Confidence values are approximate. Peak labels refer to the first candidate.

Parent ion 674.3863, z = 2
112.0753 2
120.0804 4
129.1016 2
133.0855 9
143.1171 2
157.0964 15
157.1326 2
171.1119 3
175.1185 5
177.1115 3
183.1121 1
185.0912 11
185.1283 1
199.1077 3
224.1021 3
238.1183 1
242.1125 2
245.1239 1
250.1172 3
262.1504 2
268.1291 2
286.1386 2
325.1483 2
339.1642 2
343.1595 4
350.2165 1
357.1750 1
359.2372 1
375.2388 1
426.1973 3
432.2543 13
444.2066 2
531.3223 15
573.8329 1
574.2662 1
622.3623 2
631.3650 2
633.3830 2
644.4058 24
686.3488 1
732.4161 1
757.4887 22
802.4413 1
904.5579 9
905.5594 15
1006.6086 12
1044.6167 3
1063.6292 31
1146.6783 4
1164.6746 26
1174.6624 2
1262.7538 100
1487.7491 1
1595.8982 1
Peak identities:
120.0804: immonium F
157.0964: a2
175.1185: y1
185.0912: b2
245.1239: y2-NH3
262.1504: y2
268.1291: b3-H2O
286.1386: b3
325.1483: b4-H2O
343.1595: b4
357.1750: internal PTGT
426.1973: b5-H2O
432.2543: y4
444.2066: b5
531.3223: y5
573.8329: y11-NH3²⁺
644.4058: y6
686.3488: b7-H2O
757.4887: y7
904.5579: y8
1044.6167: y10-H2O
Matches:
1. SPTGTFLLVGLSR [99%]
Modified residues: none; Intensity explained: 37%; Cleavages seen: 10 of 12; Observed mass: 1346.758 Da

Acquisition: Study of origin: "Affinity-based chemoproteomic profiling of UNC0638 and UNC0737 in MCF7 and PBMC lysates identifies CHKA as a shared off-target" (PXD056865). The sample under study is from Homo sapiens. Recorded for this sample: strain: peripheral blood mononuclear cells; material: whole cell lysate; extract: affinity pull-down on immobilised UNC0965 (biotinylated UNC0638). Enzyme used for proteolysis: trypsin. Measurements were performed with Q Exactive as the instrument. Multiply charged fragments may be listed at their singly charged m/z, since the data were charge-deconvoluted.